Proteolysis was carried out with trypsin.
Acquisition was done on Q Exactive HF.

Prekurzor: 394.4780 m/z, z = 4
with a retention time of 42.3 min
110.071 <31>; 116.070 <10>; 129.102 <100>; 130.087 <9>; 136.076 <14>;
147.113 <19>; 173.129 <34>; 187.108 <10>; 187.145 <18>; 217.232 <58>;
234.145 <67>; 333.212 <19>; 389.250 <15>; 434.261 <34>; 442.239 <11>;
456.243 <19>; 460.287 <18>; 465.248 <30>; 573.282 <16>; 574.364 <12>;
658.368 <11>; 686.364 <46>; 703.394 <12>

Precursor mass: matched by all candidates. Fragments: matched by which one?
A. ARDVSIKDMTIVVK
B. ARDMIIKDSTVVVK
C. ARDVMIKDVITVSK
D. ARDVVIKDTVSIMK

C
Count of matched b and y ions: 3 for A, 2 for B, 8 for C and 2 for D.

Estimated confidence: 0.99
Peak assignments: y_1 at 147.113; y_2 at 234.145; y_3 at 333.212; y_4 at 434.261; b_4 at 442.239; b_5 at 573.282; b_6 at 686.364; b_8++ at 465.248; y_1-H2O at 129.102; y_1-NH3 at 130.087; b_8-H2O++ at 456.243; a_6 at 658.368; int(VS) at 187.108